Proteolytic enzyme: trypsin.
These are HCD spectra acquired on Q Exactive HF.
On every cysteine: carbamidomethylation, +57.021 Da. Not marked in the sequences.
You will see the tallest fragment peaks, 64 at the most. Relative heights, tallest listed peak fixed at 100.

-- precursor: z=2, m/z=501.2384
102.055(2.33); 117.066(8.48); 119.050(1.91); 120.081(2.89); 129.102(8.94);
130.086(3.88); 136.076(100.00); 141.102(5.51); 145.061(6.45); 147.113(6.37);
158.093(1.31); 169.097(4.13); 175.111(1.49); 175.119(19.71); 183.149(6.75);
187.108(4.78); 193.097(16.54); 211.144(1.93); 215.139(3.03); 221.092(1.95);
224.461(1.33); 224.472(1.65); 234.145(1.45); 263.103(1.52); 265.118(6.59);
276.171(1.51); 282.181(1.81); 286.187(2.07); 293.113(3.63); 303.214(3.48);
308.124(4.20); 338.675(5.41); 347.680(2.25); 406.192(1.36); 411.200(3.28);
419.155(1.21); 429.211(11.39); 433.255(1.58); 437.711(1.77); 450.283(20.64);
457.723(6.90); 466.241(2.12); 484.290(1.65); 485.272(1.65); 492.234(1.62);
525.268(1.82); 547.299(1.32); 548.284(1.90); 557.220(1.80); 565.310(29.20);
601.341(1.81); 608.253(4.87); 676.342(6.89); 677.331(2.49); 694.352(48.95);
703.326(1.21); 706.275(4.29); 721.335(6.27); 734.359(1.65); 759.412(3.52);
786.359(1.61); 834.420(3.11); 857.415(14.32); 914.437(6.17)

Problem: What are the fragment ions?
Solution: {"175.119": "y1 +R", "303.214": "y2 +K", "450.283": "y3 +F", "565.310": "y4 +D", "694.352": "y5 +E", "347.680": "y5(2+)", "857.415": "y6 +Y", "429.211": "y6(2+)", "914.437": "y7 +G", "457.723": "y7(2+)", "145.061": "b2 +SG", "308.124": "b3 +Y", "158.093": "y1-NH3", "286.187": "y2-NH3", "433.255": "y3-NH3", "547.299": "y4-H2O", "548.284": "y4-NH3", "676.342": "y5-H2O", "677.331": "y5-NH3", "338.675": "y5-H2O(2+)", "419.155": "b4-H2O", "117.066": "a2", "492.234": "parent-H2O(2+)", "193.097": "int. GY-CO", "221.092": "int. GY", "263.103": "int. DF", "265.118": "int. YE-CO", "276.171": "int. FK", "293.113": "int. YE", "102.055": "E immonium", "120.081": "F immonium", "136.076": "Y immonium"}

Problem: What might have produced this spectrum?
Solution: SGYEDFKR
ID confidence: high, 99%
Could also be: n/a

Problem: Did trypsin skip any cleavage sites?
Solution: 1 (after K7).

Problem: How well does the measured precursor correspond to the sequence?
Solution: By calculation the m/z is 501.2380, which means an error of +0.8 ppm.

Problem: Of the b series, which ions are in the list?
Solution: b2 and b3.

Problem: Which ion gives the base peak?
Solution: m/z: 136.076 | Ion: Y immonium | Description: the immonium ion of tyrosine